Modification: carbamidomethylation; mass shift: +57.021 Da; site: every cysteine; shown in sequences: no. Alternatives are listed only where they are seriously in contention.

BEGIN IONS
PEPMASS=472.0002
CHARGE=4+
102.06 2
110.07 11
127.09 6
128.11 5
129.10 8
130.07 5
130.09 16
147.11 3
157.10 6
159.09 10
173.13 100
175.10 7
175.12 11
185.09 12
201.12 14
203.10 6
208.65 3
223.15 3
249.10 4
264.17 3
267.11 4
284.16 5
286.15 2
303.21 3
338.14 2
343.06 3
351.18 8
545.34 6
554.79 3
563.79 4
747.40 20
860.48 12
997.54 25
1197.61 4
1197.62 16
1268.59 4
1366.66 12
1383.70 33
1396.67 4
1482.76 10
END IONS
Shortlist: none found
Precursor neutral mass: 1883.972 Da

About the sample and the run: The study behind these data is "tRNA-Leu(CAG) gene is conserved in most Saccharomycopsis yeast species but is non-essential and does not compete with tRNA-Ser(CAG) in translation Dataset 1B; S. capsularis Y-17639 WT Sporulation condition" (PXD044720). Sampled organism(s): Saccharomycopsis capsularis. Recorded for this sample: strain: Y-17639; genotype: wild type; material: cells; medium: YM agar; time: 24 days; condition: sporulation. The enzyme used for digestion was trypsin. MS/MS acquired on Q Exactive. Processing: isotope clusters collapsed and converted to charge 1; other peaks left as measured.